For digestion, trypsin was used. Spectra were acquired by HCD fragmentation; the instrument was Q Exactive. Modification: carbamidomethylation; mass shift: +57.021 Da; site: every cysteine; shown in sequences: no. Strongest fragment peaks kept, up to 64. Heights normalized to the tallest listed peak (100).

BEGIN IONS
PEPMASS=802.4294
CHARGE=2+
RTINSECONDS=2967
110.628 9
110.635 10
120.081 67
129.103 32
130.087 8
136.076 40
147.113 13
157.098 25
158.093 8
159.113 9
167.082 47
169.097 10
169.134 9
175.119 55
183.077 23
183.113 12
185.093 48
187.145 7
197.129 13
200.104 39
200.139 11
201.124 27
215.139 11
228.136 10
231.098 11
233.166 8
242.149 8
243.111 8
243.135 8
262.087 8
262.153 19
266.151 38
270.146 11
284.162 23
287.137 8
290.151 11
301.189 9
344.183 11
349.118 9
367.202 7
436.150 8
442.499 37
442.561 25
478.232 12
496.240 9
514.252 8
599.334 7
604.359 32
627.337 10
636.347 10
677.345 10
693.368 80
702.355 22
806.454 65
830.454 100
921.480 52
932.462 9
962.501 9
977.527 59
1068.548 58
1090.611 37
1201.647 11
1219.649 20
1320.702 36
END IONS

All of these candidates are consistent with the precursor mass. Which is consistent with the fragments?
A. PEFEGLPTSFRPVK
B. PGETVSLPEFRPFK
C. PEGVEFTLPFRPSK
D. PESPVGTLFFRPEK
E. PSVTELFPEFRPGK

E. The number of matched b and y ions is 1 for A, 1 for B, 1 for C, 1 for D and 12 for E.

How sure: 0.99
Marked peaks:
F immonium 120.081
y1-H2O+ 129.103
y1-NH3+ 130.087
y1+ 147.113
a2+ 157.098
b2-H2O+ 167.082
VT-H2O internal 183.113
b2+ 185.093
VT internal 201.124
EL-CO internal 215.139
TE internal 231.098
EL internal 243.135
b3-H2O+ 266.151
b3+ 284.162
y3+ 301.189
TEL internal 344.183
b4-H2O+ 367.202
b5-H2O+ 496.240
b5+ 514.252
y5+ 604.359
b6+ 627.337
y7+ 830.454
y8+ 977.527
y9+ 1090.611
y10-H2O+ 1201.647
y10+ 1219.649
y11+ 1320.702